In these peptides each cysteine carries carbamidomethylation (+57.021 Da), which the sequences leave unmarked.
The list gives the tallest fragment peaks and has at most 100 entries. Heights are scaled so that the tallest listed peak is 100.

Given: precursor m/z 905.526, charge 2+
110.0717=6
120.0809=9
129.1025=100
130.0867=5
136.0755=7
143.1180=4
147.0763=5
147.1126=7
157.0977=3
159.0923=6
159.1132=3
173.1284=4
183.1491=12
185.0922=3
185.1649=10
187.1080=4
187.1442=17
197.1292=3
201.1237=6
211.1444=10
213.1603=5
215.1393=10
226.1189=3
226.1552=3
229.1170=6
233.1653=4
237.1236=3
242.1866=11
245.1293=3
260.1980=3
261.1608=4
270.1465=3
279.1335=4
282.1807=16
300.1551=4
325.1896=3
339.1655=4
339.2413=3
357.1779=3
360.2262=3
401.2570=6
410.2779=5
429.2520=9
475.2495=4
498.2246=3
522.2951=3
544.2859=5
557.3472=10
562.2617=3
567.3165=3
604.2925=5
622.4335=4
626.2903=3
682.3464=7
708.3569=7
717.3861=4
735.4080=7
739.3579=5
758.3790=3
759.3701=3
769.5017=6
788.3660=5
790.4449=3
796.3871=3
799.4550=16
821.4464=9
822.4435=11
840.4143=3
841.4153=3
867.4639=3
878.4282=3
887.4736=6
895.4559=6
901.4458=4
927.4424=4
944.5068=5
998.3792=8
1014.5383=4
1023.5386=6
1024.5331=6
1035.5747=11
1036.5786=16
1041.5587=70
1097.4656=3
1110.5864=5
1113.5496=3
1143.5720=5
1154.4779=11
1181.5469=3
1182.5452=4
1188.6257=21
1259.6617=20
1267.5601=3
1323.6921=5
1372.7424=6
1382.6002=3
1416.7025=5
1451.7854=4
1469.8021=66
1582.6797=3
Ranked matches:
1. VLKPIAFPGGLLEDNVK (99%)
Chemical formula: C85H140N20O23; Calculated mass: 1809.0400 Da; Matched intensity: 55%; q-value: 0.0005; Protein: Multifunctional protein URA2 (URA2, P07259); Position in protein: 415-431; Taxon: Saccharomyces cerevisiae; Measured neutral mass: 1809.037 Da; Cleavage: one end was not made by the enzyme; Order not shown by the fragments: V1-L2, G10-L11, N15-V16
Assignments: imm. F at 120.0809; y1-H2O at 129.1025; y1-NH3 at 130.0867; y1 at 147.1126; a2 at 185.1649; b2 at 213.1603; PIA internal at 282.1807; PGGL internal at 325.1896; LKP internal at 339.2413; y3 at 360.2262; KPIA internal at 410.2779; PIAF internal at 429.2520; y4 at 475.2495; PGGLLE internal at 567.3165; y5 at 604.2925; b6 at 622.4335; y6 at 717.3861; y14++ at 735.4080; b7 at 769.5017; y15-H2O++ at 790.4449; y15++ at 799.4550; y8 at 887.4736; y9 at 944.5068; y10-H2O at 1023.5386; y10-NH3 at 1024.5331; y10 at 1041.5587; y11 at 1188.6257; y12 at 1259.6617; y13 at 1372.7424; y14-H2O at 1451.7854; y14 at 1469.8021

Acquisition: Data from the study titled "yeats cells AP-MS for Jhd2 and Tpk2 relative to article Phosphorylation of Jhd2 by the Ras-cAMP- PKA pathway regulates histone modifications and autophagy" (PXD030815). Sample from Saccharomyces cerevisiae. Sample conditions: material: affinity-purified protein complexes from cell lysate; medium: YPD rich medium; time: grown to OD600 1.0; extract: anti-FLAG or IgG bead affinity purification, on-bead trypsin digest. The digest was prepared with trypsin. Acquired on Q Exactive HF with HCD.